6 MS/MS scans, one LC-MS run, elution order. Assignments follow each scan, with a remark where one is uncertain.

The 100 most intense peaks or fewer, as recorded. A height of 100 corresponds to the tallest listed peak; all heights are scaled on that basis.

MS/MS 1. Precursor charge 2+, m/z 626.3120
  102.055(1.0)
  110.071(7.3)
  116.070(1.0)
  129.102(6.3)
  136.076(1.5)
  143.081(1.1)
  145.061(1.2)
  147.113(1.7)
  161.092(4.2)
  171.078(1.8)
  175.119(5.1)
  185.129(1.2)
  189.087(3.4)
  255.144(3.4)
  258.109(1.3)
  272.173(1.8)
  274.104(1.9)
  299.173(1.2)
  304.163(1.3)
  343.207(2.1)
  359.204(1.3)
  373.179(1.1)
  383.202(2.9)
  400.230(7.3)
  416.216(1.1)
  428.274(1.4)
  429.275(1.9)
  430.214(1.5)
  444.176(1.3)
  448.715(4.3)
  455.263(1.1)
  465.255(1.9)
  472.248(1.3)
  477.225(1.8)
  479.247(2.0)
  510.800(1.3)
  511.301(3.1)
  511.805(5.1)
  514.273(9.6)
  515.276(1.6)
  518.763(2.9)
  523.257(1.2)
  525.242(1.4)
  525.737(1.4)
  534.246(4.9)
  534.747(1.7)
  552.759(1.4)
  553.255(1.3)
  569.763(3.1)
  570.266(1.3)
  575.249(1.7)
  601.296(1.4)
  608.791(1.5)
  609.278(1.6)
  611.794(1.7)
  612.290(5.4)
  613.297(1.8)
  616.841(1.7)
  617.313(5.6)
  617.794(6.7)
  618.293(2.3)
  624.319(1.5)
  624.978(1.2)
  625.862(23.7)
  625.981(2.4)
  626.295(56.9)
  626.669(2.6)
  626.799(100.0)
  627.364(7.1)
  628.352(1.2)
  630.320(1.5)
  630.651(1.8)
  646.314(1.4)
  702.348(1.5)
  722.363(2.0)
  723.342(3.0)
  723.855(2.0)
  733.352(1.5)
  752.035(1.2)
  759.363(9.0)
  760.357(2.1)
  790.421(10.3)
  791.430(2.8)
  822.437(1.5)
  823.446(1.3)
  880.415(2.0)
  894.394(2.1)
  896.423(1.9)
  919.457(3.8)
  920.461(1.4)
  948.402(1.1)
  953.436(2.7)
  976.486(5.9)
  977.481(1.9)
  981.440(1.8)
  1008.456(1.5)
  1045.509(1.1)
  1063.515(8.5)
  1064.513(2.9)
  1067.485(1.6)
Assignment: LANGHGTEEAPR
How sure: near certain
Mods: none
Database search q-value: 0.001
Measured neutral mass: 1250.609 Da
Peptide ends: one end was not made by the enzyme
Stretches of unproven order: none
Peak annotations: 102.055 -> imm. E | 110.071 -> imm. H | 175.119 -> y1 | 185.129 -> b2 | 255.144 -> y2-NH3 | 272.173 -> y2 | 299.173 -> b3 | 343.207 -> y3 | 448.715 -> y8++ | 472.248 -> y4 | 477.225 -> y9++ | 525.242 -> y10-H2O++ | 525.737 -> y10-NH3++ | 534.246 -> y10++ | 534.747 -> y10++ isotope | 569.763 -> y11++ | 570.266 -> y11++ isotope | 601.296 -> y5 | 617.794 -> parent-NH3++ | 618.293 -> parent-NH3++ isotope | 702.348 -> y6 | 759.363 -> y7 | 896.423 -> y8 | 953.436 -> y9 | 1067.485 -> y10

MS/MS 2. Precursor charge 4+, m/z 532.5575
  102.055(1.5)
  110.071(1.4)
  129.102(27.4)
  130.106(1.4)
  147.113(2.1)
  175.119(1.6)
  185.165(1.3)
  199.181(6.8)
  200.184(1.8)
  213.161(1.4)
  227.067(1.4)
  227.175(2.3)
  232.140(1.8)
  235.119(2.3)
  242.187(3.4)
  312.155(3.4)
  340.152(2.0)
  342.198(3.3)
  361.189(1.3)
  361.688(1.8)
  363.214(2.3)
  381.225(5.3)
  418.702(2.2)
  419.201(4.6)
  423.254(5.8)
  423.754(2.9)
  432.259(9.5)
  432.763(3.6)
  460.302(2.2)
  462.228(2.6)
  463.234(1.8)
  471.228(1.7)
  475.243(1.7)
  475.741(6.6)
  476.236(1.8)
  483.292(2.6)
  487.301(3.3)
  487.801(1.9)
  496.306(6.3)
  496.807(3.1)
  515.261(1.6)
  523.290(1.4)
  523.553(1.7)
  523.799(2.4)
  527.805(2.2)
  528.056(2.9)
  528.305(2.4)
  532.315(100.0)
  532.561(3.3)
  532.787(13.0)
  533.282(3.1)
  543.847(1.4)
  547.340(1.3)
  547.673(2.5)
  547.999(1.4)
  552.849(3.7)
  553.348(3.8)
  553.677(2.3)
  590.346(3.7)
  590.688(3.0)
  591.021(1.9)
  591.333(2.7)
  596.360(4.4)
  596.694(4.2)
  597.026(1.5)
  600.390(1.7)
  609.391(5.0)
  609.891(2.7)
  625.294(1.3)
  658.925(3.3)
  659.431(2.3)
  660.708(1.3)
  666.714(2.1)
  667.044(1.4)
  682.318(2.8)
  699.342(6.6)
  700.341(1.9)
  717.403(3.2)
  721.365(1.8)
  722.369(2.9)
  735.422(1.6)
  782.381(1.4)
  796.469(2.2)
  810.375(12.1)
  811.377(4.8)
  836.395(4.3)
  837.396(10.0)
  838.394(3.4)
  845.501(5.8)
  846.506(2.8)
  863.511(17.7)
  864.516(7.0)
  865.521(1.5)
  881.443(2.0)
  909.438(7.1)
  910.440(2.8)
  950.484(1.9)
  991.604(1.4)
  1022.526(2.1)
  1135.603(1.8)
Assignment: EDIERGQ(-17.03)VIIKPGTVKPHK
How sure: likely
Measured neutral mass: 2126.201 Da
Peak annotations: 102.055 -> a1 | 110.071 -> imm. H | 129.102 -> y1-H2O | 130.106 -> y1-H2O isotope | 147.113 -> y1 | 227.067 -> b2-H2O | 340.152 -> b3-H2O | 363.214 -> y3-H2O | 381.225 -> y3 | 423.254 -> y8-H2O++ | 423.754 -> y8-H2O++ isotope | 432.259 -> y8++ | 432.763 -> y8++ isotope | 483.292 -> int(PGTVK) | 487.301 -> y9-H2O++ | 487.801 -> y9-H2O++ isotope | 496.306 -> y9++ | 496.807 -> y9++ isotope | 528.056 -> parent-H2O++++ | 528.305 -> parent-H2O++++ isotope | 543.847 -> y10-H2O++ | 547.673 -> y15+++ | 552.849 -> y10++ | 553.348 -> y10++ isotope | 590.688 -> y16+++ | 591.021 -> y16+++ isotope | 600.390 -> y11-H2O++ | 609.391 -> y11++ | 609.891 -> y11++ isotope | 625.294 -> b5-H2O | 658.925 -> y12++ | 659.431 -> y12++ isotope | 682.318 -> b6-H2O | 845.501 -> y8-H2O | 846.506 -> y8-H2O isotope | 863.511 -> y8 | 864.516 -> y8 isotope | 865.521 -> y8 2nd isotope | 991.604 -> y9

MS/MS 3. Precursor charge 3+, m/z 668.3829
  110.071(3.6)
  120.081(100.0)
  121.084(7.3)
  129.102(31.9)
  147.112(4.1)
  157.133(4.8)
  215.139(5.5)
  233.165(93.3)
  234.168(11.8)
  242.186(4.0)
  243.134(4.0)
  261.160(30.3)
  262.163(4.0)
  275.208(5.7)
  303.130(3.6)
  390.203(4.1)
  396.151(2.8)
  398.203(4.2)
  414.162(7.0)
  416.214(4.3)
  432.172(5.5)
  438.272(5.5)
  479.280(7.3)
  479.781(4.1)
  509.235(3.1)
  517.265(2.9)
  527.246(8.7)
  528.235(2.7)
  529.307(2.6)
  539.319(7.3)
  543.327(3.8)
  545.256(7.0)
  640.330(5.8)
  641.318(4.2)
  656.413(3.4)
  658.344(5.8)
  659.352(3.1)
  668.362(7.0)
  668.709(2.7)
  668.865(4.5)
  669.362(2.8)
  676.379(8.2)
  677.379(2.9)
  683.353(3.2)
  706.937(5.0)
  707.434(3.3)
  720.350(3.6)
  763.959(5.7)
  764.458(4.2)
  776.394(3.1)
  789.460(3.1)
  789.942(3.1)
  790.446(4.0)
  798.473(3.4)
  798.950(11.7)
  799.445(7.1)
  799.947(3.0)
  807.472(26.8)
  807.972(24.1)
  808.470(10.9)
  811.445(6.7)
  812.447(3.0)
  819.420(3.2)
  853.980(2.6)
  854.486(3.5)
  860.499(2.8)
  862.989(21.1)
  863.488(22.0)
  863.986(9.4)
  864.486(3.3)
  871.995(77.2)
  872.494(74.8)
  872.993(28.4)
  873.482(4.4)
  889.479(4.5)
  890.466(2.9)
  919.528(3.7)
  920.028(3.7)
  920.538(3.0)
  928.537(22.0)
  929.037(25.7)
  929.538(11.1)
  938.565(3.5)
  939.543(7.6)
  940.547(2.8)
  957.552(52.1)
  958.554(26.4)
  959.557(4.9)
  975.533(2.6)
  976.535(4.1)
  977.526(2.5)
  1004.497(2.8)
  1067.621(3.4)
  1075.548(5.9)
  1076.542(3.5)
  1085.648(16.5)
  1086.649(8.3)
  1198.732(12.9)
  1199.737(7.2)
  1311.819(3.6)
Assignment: FLESNTLLKPAIHTYKK
How sure: near certain
Mods: none
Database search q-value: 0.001
Measured neutral mass: 2002.127 Da
Peptide ends: one end was not made by the enzyme
Stretches of unproven order: none
Peak annotations: 110.071 -> imm. H | 120.081 -> imm. F | 121.084 -> imm. F isotope | 129.102 -> y1-H2O | 147.112 -> y1 | 215.139 -> int(TL) | 233.165 -> a2 | 234.168 -> a2 isotope | 242.186 -> int(LK) | 243.134 -> int(LE) | 261.160 -> b2 | 262.163 -> b2 isotope | 275.208 -> y2 | 303.130 -> int(SNT) | 390.203 -> b3 | 416.214 -> int(SNTL) | 432.172 -> int(ESNT) | 438.272 -> y3 | 479.280 -> y8++ | 479.781 -> y8++ isotope | 539.319 -> y4 | 543.327 -> y9++ | 656.413 -> y11++ | 676.379 -> y5 | 677.379 -> y5 isotope | 683.353 -> int(PAIHTY) | 706.937 -> y12++ | 707.434 -> y12++ isotope | 763.959 -> y13++ | 764.458 -> y13++ isotope | 789.460 -> y6 | 798.473 -> y14-H2O++ | 807.472 -> y14++ | 807.972 -> y14++ isotope | 808.470 -> y14++ 2nd isotope | 860.499 -> y7 | 862.989 -> y15-H2O++ | 863.488 -> y15-H2O++ isotope | 863.986 -> y15-H2O++ 2nd isotope | 864.486 -> y15-H2O++ 3rd isotope | 871.995 -> y15++ | 872.494 -> y15++ isotope | 872.993 -> y15++ 2nd isotope | 919.528 -> y16-H2O++ | 920.028 -> y16-H2O++ isotope | 928.537 -> y16++ | 929.037 -> y16++ isotope | 929.538 -> y16++ 2nd isotope | 939.543 -> y8-H2O | 940.547 -> y8-H2O isotope | 957.552 -> y8 | 958.554 -> y8 isotope | 959.557 -> y8 2nd isotope | 1085.648 -> y9 | 1086.649 -> y9 isotope | 1198.732 -> y10 | 1199.737 -> y10 isotope | 1311.819 -> y11

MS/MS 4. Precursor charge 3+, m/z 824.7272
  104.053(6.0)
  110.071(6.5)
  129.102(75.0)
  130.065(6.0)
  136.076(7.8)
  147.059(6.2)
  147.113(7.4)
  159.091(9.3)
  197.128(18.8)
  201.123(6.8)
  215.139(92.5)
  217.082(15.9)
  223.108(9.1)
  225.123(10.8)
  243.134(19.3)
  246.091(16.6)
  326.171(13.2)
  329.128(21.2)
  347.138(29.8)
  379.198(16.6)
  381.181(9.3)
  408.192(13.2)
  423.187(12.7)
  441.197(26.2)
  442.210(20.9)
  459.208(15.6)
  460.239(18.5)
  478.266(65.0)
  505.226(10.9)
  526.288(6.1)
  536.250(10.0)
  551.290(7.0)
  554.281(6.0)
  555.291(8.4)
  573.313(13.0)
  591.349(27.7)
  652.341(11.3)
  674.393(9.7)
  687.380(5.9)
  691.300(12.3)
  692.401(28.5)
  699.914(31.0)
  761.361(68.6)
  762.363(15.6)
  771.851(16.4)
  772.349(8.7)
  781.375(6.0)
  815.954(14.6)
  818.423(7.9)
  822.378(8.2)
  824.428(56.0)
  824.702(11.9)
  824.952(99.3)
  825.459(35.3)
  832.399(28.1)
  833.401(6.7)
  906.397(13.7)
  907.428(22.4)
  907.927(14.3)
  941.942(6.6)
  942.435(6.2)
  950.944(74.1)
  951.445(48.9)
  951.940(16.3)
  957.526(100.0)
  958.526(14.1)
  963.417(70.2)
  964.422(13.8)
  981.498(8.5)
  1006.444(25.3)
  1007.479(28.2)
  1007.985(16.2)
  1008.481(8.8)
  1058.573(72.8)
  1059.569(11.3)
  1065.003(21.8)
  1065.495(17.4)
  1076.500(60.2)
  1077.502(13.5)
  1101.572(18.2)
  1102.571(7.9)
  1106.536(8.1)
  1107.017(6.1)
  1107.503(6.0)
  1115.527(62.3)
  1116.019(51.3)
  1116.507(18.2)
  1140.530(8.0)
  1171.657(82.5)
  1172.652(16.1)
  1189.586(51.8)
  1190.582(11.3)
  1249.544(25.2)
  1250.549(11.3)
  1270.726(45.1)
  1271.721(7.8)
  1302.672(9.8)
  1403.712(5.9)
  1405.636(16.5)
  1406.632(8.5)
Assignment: EITDISGLTHGVGWC(+71.04)APQQGTCK
How sure: very likely
Mods: propionamide on C15
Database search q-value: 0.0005
Measured neutral mass: 2471.160 Da
Stretches of unproven order: E1-I2, G7-L8, G11-V12, G13-W14, P17-Q18, G20-C22
Peak annotations: 110.071 -> imm. H | 129.102 -> y1-H2O | 147.113 -> y1 | 159.091 -> imm. W | 215.139 -> a2 | 225.123 -> b2-H2O | 243.134 -> b2 | 326.171 -> b3-H2O | 381.181 -> y7++ | 408.192 -> y4 | 441.197 -> b4-H2O | 459.208 -> b4 | 536.250 -> y5 | 554.281 -> b5-H2O | 761.361 -> y7 | 762.363 -> y7 isotope | 771.851 -> y14++ | 772.349 -> y14++ isotope | 822.378 -> y15++ | 832.399 -> y8 | 833.401 -> y8 isotope | 907.428 -> y17++ | 907.927 -> y17++ isotope | 941.942 -> y18-H2O++ | 950.944 -> y18++ | 951.445 -> y18++ isotope | 951.940 -> y18++ 2nd isotope | 1006.444 -> y9 | 1007.479 -> y19++ | 1007.985 -> y19++ isotope | 1008.481 -> y19++ 2nd isotope | 1065.003 -> y20++ | 1106.536 -> b11-H2O | 1107.017 -> y21-NH3++ | 1115.527 -> y21++ | 1116.019 -> y21++ isotope | 1249.544 -> y11 | 1250.549 -> y11 isotope | 1405.636 -> y13 | 1406.632 -> y13 isotope

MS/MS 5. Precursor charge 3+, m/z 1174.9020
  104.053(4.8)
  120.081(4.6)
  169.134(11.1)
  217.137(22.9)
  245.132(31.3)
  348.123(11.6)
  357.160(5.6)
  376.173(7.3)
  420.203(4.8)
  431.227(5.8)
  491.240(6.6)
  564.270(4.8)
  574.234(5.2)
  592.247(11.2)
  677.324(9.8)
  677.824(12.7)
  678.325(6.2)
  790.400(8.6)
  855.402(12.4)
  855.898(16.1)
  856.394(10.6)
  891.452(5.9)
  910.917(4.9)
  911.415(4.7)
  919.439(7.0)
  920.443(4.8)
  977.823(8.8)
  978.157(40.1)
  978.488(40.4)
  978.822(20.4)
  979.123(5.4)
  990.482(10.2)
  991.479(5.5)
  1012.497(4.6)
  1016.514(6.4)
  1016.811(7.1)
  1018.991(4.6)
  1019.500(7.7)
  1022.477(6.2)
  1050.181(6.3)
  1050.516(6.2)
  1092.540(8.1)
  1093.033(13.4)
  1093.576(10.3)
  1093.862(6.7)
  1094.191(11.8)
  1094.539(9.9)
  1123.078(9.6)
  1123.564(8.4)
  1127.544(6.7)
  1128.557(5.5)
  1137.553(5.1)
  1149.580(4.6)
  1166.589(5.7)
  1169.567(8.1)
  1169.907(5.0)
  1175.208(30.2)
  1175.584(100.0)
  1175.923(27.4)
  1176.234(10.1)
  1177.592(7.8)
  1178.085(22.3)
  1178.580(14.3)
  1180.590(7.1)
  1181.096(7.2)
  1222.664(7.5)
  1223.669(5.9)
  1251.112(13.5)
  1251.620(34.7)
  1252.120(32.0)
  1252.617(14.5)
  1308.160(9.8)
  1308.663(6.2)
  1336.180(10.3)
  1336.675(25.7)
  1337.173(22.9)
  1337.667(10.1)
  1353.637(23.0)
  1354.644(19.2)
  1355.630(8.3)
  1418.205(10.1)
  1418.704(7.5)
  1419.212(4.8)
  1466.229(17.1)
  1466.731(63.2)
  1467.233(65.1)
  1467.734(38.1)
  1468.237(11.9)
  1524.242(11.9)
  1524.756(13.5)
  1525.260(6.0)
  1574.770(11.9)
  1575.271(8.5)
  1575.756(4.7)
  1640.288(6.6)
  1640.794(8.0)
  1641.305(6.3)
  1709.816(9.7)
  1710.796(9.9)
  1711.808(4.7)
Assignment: LMMTDPYGIFGIFKAQPMQPEHAEWLAAC(+71.04)R
How sure: likely
Measured neutral mass: 3521.684 Da
Peak annotations: 104.053 -> imm. M | 120.081 -> imm. F | 217.137 -> a2 | 245.132 -> b2 | 348.123 -> int(MTD) | 357.160 -> int(QPM) | 376.173 -> b3 | 420.203 -> y3 | 431.227 -> int(PYGI) | 491.240 -> y4 | 564.270 -> y9++ | 574.234 -> b5-H2O | 592.247 -> b5 | 677.324 -> y11++ | 677.824 -> y11++ isotope | 678.325 -> y11++ 2nd isotope | 790.400 -> y6 | 855.402 -> y14++ | 855.898 -> y14++ isotope | 856.394 -> y14++ 2nd isotope | 919.439 -> y7 | 920.443 -> y7 isotope | 990.482 -> y8 | 991.479 -> y8 isotope | 1012.497 -> b18-H2O++ | 1018.991 -> y17++ | 1019.500 -> y17++ isotope | 1022.477 -> b9 | 1092.540 -> y18++ | 1093.033 -> y18++ isotope | 1127.544 -> y9 | 1177.592 -> y20++ | 1251.112 -> y21++ | 1251.620 -> y21++ isotope | 1252.120 -> y21++ 2nd isotope | 1252.617 -> y21++ 3rd isotope | 1336.180 -> y23++ | 1336.675 -> y23++ isotope | 1337.173 -> y23++ 2nd isotope | 1337.667 -> y23++ 3rd isotope | 1353.637 -> y11 | 1354.644 -> y11 isotope | 1466.229 -> y25++ | 1709.816 -> y14

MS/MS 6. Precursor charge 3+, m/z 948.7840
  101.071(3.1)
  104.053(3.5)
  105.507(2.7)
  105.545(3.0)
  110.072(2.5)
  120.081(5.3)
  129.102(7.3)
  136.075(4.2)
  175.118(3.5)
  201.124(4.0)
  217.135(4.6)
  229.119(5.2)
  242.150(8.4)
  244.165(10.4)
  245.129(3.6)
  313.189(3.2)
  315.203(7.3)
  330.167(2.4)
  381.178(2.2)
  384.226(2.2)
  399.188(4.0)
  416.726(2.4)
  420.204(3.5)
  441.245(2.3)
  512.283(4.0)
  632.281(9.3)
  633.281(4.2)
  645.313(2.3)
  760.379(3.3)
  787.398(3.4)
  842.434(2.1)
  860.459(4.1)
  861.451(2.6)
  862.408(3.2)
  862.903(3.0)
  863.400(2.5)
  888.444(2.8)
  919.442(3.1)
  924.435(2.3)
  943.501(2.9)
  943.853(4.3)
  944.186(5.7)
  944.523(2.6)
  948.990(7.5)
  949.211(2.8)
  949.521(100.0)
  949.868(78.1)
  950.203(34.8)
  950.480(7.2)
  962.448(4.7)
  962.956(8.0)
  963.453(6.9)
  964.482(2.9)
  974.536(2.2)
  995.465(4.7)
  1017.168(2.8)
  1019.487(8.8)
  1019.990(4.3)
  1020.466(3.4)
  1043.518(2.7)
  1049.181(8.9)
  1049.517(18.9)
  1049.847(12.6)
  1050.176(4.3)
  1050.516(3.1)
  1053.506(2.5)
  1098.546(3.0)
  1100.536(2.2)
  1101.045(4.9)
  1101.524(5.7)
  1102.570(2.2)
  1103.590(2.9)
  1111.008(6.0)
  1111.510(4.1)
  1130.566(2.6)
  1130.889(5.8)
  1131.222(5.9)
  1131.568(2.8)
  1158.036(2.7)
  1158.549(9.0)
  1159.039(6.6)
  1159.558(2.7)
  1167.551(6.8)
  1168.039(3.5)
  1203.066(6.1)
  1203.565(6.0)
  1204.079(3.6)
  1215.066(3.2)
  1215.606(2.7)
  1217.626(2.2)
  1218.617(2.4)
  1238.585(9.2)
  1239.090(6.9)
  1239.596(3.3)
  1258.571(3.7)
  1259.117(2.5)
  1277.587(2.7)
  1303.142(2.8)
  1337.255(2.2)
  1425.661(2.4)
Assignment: LDTSLDYLSLADLFEEMQKPDC(+71.04)AR
How sure: likely
Measured neutral mass: 2843.330 Da
Peak annotations: 101.071 -> imm. Q | 104.053 -> imm. M | 120.081 -> imm. F | 136.075 -> imm. Y | 175.118 -> y1 | 201.124 -> a2 | 229.119 -> b2 | 330.167 -> b3 | 399.188 -> b4-H2O | 420.204 -> y3 | 512.283 -> b5-H2O | 632.281 -> y5 | 633.281 -> y5 isotope | 645.313 -> b6 | 760.379 -> y6 | 862.408 -> y14++ | 862.903 -> y14++ isotope | 863.400 -> y14++ 2nd isotope | 888.444 -> y7 | 962.448 -> y16++ | 962.956 -> y16++ isotope | 963.453 -> y16++ 2nd isotope | 1019.487 -> y8 | 1098.546 -> b19-NH3++ | 1100.536 -> y18++ | 1101.045 -> y18++ isotope | 1158.036 -> y19++ | 1277.587 -> y10

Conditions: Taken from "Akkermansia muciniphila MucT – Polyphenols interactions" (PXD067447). The material is from Akkermansia muciniphila ATCC BAA-835. The peptides come from proteins digested with trypsin. Recorded with HCD fragmentation (instrument: Orbitrap Exploris 480).